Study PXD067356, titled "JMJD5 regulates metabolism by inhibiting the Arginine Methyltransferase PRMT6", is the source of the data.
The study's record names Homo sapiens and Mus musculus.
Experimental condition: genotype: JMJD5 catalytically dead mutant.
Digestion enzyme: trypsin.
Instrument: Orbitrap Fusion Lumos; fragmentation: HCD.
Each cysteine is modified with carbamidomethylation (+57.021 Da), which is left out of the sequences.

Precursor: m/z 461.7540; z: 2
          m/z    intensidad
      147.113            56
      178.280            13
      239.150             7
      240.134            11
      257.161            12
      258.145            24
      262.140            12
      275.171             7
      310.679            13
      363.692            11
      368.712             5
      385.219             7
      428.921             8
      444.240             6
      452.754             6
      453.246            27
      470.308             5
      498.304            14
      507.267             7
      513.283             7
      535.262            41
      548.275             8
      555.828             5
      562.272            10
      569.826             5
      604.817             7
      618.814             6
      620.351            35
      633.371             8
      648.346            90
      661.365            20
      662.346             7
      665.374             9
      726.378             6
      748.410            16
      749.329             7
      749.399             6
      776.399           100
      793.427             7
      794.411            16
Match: LRDLYDK
Reliability: about even, 55%
Alternative assignments: VREIYDK (less likely, 5%)
Observed mass: 921.493 Da
Ion assignments for the leading candidate:
- 776.40: b6
- 147.11: y1
- 661.37: b5
- 498.30: b4
- 262.14: y2
- 633.37: a5
- 385.22: b3
- 470.31: a4